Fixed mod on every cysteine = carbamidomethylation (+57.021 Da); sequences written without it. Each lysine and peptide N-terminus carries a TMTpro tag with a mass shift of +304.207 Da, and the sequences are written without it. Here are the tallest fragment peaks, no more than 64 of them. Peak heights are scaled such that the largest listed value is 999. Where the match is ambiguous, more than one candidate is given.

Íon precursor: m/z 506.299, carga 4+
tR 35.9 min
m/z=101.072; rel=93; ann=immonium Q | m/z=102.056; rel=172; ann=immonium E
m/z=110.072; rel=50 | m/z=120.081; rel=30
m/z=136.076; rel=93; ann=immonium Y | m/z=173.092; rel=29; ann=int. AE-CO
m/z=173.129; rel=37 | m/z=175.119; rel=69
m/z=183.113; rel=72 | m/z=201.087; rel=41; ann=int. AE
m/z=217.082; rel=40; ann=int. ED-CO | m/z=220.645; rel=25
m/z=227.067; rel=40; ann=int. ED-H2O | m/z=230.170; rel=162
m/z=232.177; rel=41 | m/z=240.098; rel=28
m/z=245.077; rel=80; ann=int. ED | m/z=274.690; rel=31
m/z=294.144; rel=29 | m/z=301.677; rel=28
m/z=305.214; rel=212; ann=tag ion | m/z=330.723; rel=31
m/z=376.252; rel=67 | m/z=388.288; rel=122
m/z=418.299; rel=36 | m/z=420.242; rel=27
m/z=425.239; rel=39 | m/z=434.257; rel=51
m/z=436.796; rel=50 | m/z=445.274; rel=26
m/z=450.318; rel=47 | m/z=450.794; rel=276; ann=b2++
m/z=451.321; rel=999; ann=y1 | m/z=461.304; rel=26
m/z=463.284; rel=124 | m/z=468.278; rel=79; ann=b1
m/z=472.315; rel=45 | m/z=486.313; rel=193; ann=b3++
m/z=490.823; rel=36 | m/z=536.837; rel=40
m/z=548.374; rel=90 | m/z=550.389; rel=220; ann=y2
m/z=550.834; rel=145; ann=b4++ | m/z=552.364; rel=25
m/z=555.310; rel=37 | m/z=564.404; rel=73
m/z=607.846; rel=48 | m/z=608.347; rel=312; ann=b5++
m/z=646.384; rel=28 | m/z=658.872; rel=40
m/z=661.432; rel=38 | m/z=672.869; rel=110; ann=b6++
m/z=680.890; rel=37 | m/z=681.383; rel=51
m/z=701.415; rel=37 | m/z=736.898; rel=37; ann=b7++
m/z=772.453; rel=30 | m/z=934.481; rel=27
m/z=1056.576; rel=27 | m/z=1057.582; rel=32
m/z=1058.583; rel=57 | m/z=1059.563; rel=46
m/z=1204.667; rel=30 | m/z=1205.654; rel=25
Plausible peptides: {"YKAEDEQVK": 0.99}
Monoisotopic mass: 2021.1615 Da
Precursor neutral mass: 2021.167 Da
Stretches of unproven order: none

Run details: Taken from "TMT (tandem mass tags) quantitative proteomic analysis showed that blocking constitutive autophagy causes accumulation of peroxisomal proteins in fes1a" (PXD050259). In terms of species, the sample is from Arabidopsis thaliana. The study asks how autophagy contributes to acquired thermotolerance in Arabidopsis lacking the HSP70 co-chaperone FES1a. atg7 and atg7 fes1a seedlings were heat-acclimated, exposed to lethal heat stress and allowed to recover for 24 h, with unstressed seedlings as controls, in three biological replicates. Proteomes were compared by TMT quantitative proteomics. Conditions of this sample: material: seedlings; medium: MS solid medium. Enzyme: trypsin. MS/MS on Q Exactive HF, fragmentation by HCD.